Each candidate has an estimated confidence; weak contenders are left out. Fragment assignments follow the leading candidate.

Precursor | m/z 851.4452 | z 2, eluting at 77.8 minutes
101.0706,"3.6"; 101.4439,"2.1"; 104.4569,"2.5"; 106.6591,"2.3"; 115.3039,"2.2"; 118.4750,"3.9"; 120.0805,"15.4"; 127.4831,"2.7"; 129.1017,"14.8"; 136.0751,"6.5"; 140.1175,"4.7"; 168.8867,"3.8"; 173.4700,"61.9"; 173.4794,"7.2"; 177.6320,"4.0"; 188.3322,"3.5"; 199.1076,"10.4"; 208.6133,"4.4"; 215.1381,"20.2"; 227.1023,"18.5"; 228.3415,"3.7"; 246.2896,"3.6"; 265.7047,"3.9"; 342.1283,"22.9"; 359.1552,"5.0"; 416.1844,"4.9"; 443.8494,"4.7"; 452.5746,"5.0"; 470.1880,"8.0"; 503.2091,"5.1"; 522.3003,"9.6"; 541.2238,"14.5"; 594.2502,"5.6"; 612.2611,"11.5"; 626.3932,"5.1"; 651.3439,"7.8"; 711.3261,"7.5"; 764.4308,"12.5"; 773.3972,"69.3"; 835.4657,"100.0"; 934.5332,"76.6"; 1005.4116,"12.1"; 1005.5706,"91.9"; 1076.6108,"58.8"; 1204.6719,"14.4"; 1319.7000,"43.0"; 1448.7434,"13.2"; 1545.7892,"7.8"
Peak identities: y(4) 522.3003; y(5) +E 651.3439; y(6) +L 764.4308; y(7) +A 835.4657; y(8) +V 934.5332; y(9) +A 1005.5706; y(10) +A 1076.6108; y(11) +Q 1204.6719; y(12) +D 1319.7000; y(13) +E 1448.7434; y(14) +P 1545.7892; y(14)^2 773.3972; a(2) 129.1017; int. PE-28 199.1076; int. PE 227.1023; int. PED 342.1283; int. PEDQ 470.1880; int. PEDQA 541.2238; int. PEDQAA 612.2611; immonium Q 101.0706; immonium F 120.0805
Leading candidate: GVPEDQAAVALERTFV
Estimated confidence: 0.99
PTMs: none; Chemical formula: C75H120N20O25; Monoisotopic mass: 1700.8733 Da; Share of listed intensity explained: 76%; Bond coverage: 11 of 15; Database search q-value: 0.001; Protein: Agrin (AGRN, O00468); Position in protein: 1497-1512; Organism: Homo sapiens

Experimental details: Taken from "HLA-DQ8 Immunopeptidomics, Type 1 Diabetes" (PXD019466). Taxon: Homo sapiens. Peptides presented by HLA-DQ8 were immunopurified from one EBV-transformed B lymphoblastoid cell line to identify linear, spliced and modified peptides. The design is a single sample split into HPLC fractions, with no comparison between conditions. Experimental condition: material: B lymphoblastoid cells (EBV-transformed), HLA-DQ8 immunopurified peptides; extract: anti-HLA-DQ immunoaffinity, acid elution. Digestion: none; peptides measured without protease treatment. These spectra were measured on Orbitrap Fusion.